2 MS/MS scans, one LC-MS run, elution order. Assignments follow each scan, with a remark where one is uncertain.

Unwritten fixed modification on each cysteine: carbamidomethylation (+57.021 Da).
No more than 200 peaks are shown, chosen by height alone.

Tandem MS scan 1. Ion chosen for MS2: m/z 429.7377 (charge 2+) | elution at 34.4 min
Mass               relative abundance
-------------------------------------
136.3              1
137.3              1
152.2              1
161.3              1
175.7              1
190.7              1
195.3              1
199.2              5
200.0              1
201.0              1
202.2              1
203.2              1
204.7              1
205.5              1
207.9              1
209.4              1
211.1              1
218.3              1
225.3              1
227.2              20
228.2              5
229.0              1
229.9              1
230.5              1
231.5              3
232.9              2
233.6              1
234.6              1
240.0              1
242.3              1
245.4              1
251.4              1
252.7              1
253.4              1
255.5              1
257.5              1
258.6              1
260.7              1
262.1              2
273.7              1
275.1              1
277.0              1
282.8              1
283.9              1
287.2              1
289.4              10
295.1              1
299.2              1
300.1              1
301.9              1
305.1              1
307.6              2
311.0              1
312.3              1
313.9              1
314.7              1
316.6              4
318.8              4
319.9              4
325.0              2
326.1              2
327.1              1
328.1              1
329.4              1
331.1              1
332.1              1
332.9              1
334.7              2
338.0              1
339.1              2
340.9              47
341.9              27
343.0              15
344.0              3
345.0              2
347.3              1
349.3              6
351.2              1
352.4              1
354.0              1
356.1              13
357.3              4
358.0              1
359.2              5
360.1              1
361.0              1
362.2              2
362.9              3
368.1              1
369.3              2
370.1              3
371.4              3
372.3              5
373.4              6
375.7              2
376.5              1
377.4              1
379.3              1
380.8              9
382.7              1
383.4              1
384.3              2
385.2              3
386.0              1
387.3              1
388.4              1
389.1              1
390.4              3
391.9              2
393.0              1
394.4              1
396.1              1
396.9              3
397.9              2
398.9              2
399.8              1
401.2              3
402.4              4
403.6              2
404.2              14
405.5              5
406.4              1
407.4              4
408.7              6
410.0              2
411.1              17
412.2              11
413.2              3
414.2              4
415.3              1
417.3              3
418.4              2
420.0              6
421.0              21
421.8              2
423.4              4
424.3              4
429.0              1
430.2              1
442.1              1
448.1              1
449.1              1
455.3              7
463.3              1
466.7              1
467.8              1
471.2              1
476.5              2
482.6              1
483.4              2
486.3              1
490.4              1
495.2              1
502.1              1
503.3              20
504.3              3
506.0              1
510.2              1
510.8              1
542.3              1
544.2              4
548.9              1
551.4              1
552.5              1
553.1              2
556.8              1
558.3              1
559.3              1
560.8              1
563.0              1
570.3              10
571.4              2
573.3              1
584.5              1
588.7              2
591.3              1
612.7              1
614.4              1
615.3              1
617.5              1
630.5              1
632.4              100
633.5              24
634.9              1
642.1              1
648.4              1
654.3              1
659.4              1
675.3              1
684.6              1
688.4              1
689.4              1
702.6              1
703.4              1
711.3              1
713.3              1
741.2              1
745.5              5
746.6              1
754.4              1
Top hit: LLEVDNR, probability 75%; or none of these, probability 25%
Measured neutral mass: 857.461 Da
Identified fragments:
| m/z | ion |
|---|---|
| 404.2 | y_3 |
| 503.3 | y_4 |
| 632.4 | y_5 |
| 745.5 | y_6 |
| 227.2 | b_2 |
| 356.1 | b_3 |
| 455.3 | b_4 |
| 570.3 | b_5 |
| 199.2 | a_2 |
| 421.0 | precursor-H2O++ |
| 357.3 | b_3 13C |
| 504.3 | y_4 13C |
| 571.4 | b_5 13C |
| 633.5 | y_5 13C |
| 746.6 | y_6 13C |

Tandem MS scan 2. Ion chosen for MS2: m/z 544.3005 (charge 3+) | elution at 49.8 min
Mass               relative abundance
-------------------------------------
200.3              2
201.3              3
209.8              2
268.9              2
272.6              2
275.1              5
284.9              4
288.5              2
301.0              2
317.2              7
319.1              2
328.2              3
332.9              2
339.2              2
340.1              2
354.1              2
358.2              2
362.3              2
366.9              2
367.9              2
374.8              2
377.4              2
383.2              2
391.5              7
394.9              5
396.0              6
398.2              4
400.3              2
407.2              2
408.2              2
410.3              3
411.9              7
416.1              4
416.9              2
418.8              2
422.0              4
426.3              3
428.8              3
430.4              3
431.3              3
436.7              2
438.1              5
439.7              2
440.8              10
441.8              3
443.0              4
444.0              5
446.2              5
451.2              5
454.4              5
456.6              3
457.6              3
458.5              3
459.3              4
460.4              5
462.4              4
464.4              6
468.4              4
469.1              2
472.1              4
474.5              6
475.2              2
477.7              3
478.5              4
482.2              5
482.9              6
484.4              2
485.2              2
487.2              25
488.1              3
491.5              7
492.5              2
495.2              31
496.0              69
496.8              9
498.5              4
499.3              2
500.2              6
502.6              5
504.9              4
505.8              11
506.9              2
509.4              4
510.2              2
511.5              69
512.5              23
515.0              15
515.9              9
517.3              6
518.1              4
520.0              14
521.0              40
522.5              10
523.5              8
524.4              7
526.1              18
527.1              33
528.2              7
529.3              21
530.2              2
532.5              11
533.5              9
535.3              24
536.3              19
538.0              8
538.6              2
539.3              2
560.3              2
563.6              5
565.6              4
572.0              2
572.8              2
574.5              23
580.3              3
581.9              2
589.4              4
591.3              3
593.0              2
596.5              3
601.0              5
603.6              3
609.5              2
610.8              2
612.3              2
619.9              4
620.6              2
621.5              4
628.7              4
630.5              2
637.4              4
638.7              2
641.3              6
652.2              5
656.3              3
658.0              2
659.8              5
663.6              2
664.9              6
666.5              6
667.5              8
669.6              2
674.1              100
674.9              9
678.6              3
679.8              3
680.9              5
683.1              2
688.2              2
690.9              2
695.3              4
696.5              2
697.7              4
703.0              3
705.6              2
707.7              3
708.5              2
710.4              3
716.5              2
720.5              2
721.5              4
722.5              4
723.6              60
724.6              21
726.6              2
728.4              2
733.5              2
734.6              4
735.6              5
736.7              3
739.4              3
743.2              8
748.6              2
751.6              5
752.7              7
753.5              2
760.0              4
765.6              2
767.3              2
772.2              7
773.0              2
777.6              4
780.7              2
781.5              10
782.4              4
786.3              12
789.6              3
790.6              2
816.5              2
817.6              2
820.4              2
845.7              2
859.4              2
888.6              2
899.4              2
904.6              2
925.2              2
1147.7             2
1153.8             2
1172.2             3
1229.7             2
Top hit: ANVAKPGLVDDFEKK, probability 75%; or none of these, probability 25%
Measured neutral mass: 1629.880 Da
Identified fragments:
| m/z | ion |
|---|---|
| 275.1 | y_2 |
| 781.5 | y_6 |
| 440.8 | y_7++ |
| 526.1 | y_9++ |
| 574.5 | y_10++ |
| 674.1 | y_12++ |
| 723.6 | y_13++ |
| 521.0 | y_14+++ |
| 484.4 | b_5 |
| 496.0 | b_14+++ |
| 782.4 | y_6 13C |

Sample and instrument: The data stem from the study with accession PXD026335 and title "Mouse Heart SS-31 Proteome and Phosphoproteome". Organism: Mus musculus. The study asks how aging changes the heart proteome and phosphoproteome in mice, and whether the mitochondria-targeted peptide elamipretide (SS-31) reverses these changes. Hearts from young mice, old mice, and old mice treated with elamipretide for 8 weeks were analysed by label-free shotgun proteomics. Enzyme used for proteolysis: trypsin. Tandem mass spectra were obtained by CID. Fragments were measured at unit resolution, so match them within 0.5 m/z.